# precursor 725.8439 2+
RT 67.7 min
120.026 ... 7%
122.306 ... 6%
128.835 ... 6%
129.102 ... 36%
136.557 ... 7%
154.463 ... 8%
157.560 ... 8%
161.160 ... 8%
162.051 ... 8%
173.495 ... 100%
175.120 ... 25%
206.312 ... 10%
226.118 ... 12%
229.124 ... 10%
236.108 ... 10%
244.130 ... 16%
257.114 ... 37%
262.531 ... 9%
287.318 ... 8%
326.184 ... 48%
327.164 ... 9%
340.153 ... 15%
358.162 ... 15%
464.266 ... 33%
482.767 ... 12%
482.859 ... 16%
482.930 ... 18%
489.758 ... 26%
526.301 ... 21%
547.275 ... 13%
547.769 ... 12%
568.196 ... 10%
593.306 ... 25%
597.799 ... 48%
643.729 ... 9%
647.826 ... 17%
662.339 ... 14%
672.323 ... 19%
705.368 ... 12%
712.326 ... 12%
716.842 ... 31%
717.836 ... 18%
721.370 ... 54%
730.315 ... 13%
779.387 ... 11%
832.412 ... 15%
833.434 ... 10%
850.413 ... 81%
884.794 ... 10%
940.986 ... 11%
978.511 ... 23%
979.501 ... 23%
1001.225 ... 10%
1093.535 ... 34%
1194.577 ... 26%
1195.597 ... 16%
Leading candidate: [Formyl]-EVTDKEQEFAAR
Reliability: 85%
Runners-up: another sequence or form (prob. 15%)
Elemental formula: C61H95N17O24 | Precursor mass error: -0.2 ppm | Matched intensity: 49% | Backbone bonds with an ion: 8 of 11 | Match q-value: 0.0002 | Species: Homo sapiens | Neutral mass: 1449.673 Da
Explained peaks: y(1) 175.120, y(4) 464.266, y(5) 593.306, y(6) 721.370, y(7) 850.413, y(8) 978.511, y(8)^2 489.758, y(9) 1093.535, y(9)^2 547.275, y(10) 1194.577, y(10)^2 597.799, b(2) 257.114, b(3) 358.162, b(6) 730.315, y(7)-H2O 832.412, b(3)-H2O 340.153, b(6)-H2O 712.326, a(2) 229.124, p-H2O^2 716.842, int DK 244.130

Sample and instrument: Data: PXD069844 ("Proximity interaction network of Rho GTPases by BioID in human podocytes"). The sample is from Homo sapiens. Experimental condition: material: immortalized podocytes, streptavidin pulldown; treatment: BioID bait Cdc42; genotype: wild type. Digestion enzyme: trypsin. The measurements were made on Orbitrap Fusion.